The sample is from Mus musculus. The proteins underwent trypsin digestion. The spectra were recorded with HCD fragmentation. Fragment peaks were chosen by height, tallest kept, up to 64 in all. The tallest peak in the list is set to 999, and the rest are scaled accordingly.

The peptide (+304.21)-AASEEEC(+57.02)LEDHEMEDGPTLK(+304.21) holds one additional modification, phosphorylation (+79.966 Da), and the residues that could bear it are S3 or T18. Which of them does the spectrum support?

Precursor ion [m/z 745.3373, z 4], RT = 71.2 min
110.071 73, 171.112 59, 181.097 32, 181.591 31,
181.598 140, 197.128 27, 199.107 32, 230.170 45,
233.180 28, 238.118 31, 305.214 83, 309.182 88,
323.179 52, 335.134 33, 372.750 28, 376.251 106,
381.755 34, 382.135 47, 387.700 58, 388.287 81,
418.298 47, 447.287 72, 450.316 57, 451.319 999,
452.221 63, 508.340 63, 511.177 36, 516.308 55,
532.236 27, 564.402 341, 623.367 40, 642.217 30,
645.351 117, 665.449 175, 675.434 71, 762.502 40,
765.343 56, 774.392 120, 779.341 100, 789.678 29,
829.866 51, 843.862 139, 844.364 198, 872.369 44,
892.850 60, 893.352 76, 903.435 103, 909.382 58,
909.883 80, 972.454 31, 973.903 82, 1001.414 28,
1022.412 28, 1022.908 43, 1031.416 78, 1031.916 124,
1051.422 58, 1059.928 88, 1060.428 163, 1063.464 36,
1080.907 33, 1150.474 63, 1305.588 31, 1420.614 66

It sits on S3: (+304.21)-AAS(+79.97)EEEC(+57.02)LEDHEMEDGPTLK(+304.21). Ion evidence (y3 at 665.449, b5 at 872.369 and b12^2 at 892.850) fits S3, not T18.

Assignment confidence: 99%
Annotated peaks: 451.319: y1, 564.402: y2, 665.449: y3, 762.502: y4, 381.755: y4^2, 376.251: b1, 447.287: b2, 872.369: b5, 1001.414: b6, 892.850: b12^2, 372.750: y4-18^2, 516.308: b3-98, 645.351: b4-98, 774.392: b5-98, 903.435: b6-98, 1063.464: b7-98, 1305.588: b9-98, 1420.614: b10-98, 779.341: b11-98^2, 843.862: b12-98^2, 909.382: b13-98^2, 973.903: b14-98^2, 1031.416: b15-98^2, 1059.928: b16-98^2, 171.112: int(PT-28), 181.097: int(PT-18), 199.107: int(PT), 382.135: int(EDH), 511.177: int(EDHE), 110.071: Imm-H, 305.214: cleaved tag, 844.364: b12-98^2+i, 893.352: b12^2+i, 909.883: b13-98^2+i, 1031.916: b15-98^2+i, 1060.428: b16-98^2+i